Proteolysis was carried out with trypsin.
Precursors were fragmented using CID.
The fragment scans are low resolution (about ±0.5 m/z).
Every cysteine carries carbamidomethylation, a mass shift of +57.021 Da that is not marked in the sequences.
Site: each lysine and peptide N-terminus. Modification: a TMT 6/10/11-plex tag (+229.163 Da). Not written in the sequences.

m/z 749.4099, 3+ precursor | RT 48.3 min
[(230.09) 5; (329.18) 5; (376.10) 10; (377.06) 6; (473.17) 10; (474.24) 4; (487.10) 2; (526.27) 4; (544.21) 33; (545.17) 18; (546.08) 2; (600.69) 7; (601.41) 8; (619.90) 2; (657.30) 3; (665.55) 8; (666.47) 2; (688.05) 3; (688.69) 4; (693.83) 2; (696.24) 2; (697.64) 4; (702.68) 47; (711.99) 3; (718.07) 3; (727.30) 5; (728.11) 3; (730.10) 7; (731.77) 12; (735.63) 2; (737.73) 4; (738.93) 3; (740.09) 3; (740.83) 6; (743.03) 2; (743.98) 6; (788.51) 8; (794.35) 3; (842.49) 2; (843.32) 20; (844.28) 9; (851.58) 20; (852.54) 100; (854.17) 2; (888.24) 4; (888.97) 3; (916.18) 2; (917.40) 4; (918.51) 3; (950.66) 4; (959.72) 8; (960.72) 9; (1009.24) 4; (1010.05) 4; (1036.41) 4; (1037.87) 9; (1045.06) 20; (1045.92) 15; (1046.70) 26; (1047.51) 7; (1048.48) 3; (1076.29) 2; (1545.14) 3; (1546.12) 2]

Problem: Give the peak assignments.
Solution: 329.18 b1; 376.10 y1; 473.17 y2; 474.24 y2 iso1; 526.27 y3-H2O; 544.21 y3; 600.69 y7++; 665.55 y8++; 702.68 b8++; 843.32 y6; 844.28 y6 iso1; 851.58 y11++; 917.40 b6; 959.72 y13++

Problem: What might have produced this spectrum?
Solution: VSENEEEKPSDAPK
Confidence: 0.99